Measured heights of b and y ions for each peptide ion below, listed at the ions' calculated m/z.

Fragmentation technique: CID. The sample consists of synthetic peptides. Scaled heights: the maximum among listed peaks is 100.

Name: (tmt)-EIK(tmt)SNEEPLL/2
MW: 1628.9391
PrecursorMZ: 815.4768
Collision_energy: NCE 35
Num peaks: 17
342.239 6 y3+
359.213 4 b1+
472.297 2 b2+
515.818 5 b5++
580.340 21 b6++
636.374 4 y9++
644.861 100 b7++
693.387 40 b8++
749.930 70 b9++
801.399 1 y7+
829.555 3 b3+
916.587 1 b4+
1030.630 2 b5+
1158.657 3 y8+
1159.672 7 b6+
1271.741 3 y9+
1288.715 22 b7+

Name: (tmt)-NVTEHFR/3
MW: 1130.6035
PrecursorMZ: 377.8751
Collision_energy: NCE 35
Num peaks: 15
175.119 11 y1+
230.127 81 y3++
294.648 6 y4++
322.187 69 y2+
344.213 38 b1+
345.172 31 y5++
394.706 1 y6++
405.719 35 b5++
443.282 87 b2+
459.246 100 y3+
479.253 5 b6++
544.329 27 b3+
588.289 70 y4+
673.372 38 b4+
689.337 8 y5+

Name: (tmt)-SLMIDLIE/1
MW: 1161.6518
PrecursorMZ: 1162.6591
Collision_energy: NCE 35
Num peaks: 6
430.286 6 b2+
561.327 17 b3+
674.411 15 b4+
789.438 79 b5+
902.522 74 b6+
1015.606 100 b7+

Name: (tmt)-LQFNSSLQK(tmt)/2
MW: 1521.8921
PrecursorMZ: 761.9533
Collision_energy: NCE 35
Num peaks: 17
343.254 64 b1+
376.276 64 y1+
471.313 91 b2+
504.334 64 y2+
590.830 9 y8++
617.418 36 y3+
618.381 55 b3+
704.450 100 y4+
732.424 64 b4+
791.482 64 y5+
819.456 27 b5+
905.525 82 y6+
906.488 73 b6+
1019.572 45 b7+
1052.594 100 y7+
1147.631 64 b8+
1180.652 100 y8+

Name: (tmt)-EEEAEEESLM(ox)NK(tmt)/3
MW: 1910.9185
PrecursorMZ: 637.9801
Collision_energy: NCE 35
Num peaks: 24
245.663 5 y2++
319.181 21 y3++
359.213 5 b1+
375.723 21 y4++
376.276 92 y1+
419.239 33 y5++
483.760 7 y6++
488.255 5 b2+
490.319 100 y2+
548.281 28 y7++
612.803 25 y8++
617.298 71 b3+
648.321 8 y9++
688.335 18 b4+
712.842 61 y10++
750.438 16 y4+
777.364 15 y11++
817.378 36 b5+
837.470 26 y5+
946.420 26 b6+
966.513 3 y6+
1075.463 20 b7+
1162.495 13 b8+
1275.579 8 b9+

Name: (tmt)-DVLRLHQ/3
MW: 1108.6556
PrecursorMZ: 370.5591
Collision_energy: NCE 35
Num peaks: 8
147.076 13 y1+
284.135 1 y2+
345.197 7 b1+
357.229 4 b4++
383.240 7 y6++
413.771 5 b5++
444.266 2 b2+
482.301 100 b6++

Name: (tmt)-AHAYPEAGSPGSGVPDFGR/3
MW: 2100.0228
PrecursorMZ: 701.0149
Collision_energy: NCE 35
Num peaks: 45
296.148 2 y5++
301.207 2 b1+
336.687 6 b4++
379.209 18 y3+
385.213 2 b5++
438.266 4 b2+
449.735 13 b6++
485.253 34 b7++
494.746 56 y10++
509.303 10 b3+
513.764 32 b8++
538.262 12 y11++
557.280 46 b9++
566.773 2 y12++
591.289 88 y5+
602.291 6 y13++
605.806 5 b10++
634.317 15 b11++
666.813 5 y14++
672.367 93 b4+
677.833 23 b12++
690.357 7 y6+
706.344 21 b13++
715.339 58 y15++
747.378 27 y7+
755.878 100 b14++
769.419 3 b5+
796.871 3 y16++
804.404 2 b15++
832.389 2 y17++
834.410 13 y8+
861.918 8 b16++
891.432 15 y9+
898.462 8 b6+
900.919 2 y18++
935.452 6 b17++
963.963 4 b18++
969.499 8 b7+
988.485 86 y10+
1026.521 7 b8+
1075.517 6 y11+
1113.553 36 b9+
1132.538 11 y12+
1203.575 4 y13+
1429.671 1 y15+

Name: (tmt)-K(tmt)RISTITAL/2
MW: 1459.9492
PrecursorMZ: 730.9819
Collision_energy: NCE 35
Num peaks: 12
437.771 2 y8++
472.326 9 b4++
522.850 30 b5++
579.392 35 b6++
587.428 12 b1+
629.916 100 b7++
665.435 91 b8++
743.529 5 b2+
874.536 9 y8+
1044.693 2 b5+
1157.777 9 b6+
1258.825 5 b7+

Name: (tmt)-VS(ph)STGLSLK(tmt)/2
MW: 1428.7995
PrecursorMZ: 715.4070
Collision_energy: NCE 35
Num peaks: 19
329.239 18 b1+
345.242 2 y4++
376.276 43 y1+
467.792 3 y7++
489.360 20 y2+
496.237 11 b2+
551.291 1 y8++
576.392 35 y3+
583.269 47 b3+
684.317 100 b4+
689.476 16 y4+
741.338 3 b5+
746.497 25 y5+
847.545 20 y6+
854.422 21 b6+
934.577 56 y7+
941.454 3 b7+
1054.538 9 b8+
1101.575 5 y8+

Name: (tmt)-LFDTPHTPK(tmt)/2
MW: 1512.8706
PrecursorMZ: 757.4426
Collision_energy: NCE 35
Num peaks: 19
343.254 9 b1+
376.276 12 y1+
455.271 1 y6++
473.328 70 y2+
490.323 7 b2+
569.808 1 b8++
574.376 13 y3+
586.319 4 y8++
605.350 100 b3+
706.397 30 b4+
711.435 23 y4+
803.450 2 b5+
808.488 28 y5+
909.536 34 y6+
940.509 13 b6+
1024.562 9 y7+
1041.557 18 b7+
1138.609 2 b8+
1171.631 9 y8+

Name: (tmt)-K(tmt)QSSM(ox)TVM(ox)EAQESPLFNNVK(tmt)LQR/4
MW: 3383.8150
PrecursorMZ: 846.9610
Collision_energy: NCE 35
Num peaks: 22
569.321 29 b6++
587.428 29 b1+
601.342 14 y13+++
618.855 57 b7++
692.372 43 b8++
729.443 57 y10++
756.894 29 b9++
772.959 100 y11++
773.519 71 y4+
783.753 14 y18+++
792.412 57 b10++
802.519 29 b3+
832.764 71 y19+++
837.480 14 y12++
889.551 29 b4+
901.510 43 y13++
920.963 29 b12++
937.028 86 y14++
964.479 29 b13++
1001.550 43 y15++
1070.908 14 b22+++
1075.067 29 y16++